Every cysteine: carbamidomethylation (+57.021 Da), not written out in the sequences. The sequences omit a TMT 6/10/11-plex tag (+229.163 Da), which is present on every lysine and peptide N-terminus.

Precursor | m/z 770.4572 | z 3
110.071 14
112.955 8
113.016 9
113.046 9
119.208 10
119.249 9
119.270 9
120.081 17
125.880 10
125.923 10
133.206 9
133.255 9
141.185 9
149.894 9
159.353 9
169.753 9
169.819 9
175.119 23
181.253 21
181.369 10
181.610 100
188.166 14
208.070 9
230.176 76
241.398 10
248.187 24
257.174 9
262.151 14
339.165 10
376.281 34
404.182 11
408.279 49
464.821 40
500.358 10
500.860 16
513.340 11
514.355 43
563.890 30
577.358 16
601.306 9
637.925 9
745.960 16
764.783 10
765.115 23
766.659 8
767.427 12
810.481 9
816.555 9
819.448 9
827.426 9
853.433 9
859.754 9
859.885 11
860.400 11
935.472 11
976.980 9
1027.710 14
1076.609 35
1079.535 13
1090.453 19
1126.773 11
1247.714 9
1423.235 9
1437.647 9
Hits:
- IKDLVVFTDENNSK, high, 99%
PTMs: only the fixed ones | Formula: C95[13C]12H176N21[15N]3O31 | Calculated monoisotopic mass: 2308.3247 Da | Precursor mass error: +10.8 ppm | Intensity explained: 29% | Bonds covered: 7 of 13 | Neutral mass: 2308.350 Da | Order not shown by the fragments: I1-D3, F7-T8, D9-N11, N12-S13
Peak identities: 120.081 -> F immonium, 376.281 -> y1, 408.279 -> b3++, 464.821 -> b4++, 514.355 -> b5++, 563.890 -> b6++, 577.358 -> y3, 764.783 -> precursor-NH3+++, 765.115 -> precursor-NH3+++ isotope, 935.472 -> y6, 1027.710 -> b5, 1126.773 -> b6

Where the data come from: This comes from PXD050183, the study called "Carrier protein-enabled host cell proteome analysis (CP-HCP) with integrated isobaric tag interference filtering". Sample from Escherichia coli. Recorded for this sample: strain: DH5-alpha; material: cell lysate digest; medium: LB broth. Protease for the digest: trypsin. MS instrument: Orbitrap Fusion | fragmentation: HCD.